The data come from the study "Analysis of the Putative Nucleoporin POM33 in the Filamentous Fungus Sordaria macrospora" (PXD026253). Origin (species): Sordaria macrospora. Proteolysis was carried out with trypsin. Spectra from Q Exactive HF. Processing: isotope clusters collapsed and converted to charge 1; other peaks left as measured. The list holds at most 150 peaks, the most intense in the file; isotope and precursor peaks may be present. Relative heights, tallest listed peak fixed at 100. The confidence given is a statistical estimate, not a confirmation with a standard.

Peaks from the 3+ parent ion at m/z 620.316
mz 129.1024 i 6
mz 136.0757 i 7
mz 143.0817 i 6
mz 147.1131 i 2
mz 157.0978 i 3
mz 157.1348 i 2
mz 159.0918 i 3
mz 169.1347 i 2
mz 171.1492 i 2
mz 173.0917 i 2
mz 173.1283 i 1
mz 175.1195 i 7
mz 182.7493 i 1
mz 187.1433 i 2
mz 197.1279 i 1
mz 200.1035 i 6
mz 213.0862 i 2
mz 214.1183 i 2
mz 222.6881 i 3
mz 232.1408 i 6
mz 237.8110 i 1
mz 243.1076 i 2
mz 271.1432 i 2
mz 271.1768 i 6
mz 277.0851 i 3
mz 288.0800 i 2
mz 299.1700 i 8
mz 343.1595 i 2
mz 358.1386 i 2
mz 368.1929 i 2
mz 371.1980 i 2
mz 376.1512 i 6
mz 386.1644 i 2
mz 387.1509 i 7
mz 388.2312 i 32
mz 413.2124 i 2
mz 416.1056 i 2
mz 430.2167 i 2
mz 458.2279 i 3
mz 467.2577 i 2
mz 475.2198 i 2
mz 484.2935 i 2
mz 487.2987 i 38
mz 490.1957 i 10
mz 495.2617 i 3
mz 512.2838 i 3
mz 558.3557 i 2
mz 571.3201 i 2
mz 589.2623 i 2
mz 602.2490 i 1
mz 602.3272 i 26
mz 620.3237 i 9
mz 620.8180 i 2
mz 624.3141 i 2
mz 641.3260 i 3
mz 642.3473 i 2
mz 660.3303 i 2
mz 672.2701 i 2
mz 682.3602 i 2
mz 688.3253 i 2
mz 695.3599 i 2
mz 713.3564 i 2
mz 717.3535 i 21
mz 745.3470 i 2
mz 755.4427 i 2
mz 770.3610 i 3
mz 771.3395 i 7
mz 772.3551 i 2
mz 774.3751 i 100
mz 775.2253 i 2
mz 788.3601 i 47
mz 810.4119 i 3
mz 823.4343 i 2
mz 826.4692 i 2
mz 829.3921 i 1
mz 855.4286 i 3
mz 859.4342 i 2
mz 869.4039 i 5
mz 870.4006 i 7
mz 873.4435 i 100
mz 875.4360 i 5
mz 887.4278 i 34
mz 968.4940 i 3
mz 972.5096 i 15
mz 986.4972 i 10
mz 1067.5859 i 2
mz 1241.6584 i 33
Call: AAGVNVEM(ox)VVVGDDVGVGR (0.99)
Elemental formula: C77H131N23O28S | Theoretical neutral mass: 1857.9255 Da | Matched intensity: 78% | Cleavages seen: 16 of 18 | Precursor neutral mass: 1857.926 Da
What each peak is:
  129.1024 int(GV-CO)
  143.0817 b2
  157.0978 int(GV)
  175.1195 y1
  200.1035 b3
  214.1183 int(VN)
  232.1408 y2
  271.1768 a4
  277.0851 int(EM(ox))
  299.1700 b4
  343.1595 int(NVE)
  376.1512 int(VEM(ox))
  387.1509 int(VGDD)
  388.2312 y4
  413.2124 b5
  475.2198 int(VEM(ox)V)
  487.2987 y5
  490.1957 int(NVEM(ox))
  495.2617 b6-NH3
  512.2838 b6
  602.3272 y6
  641.3260 b7
  717.3535 y7
  771.3395 b8-NH3
  774.3751 y8
  788.3601 b8
  823.4343 b9-CH4SO
  855.4286 y9-H2O
  859.4342 a9
  870.4006 b9-NH3
  873.4435 y9
  887.4278 b9
  968.4940 b10-H2O
  972.5096 y10
  986.4972 b10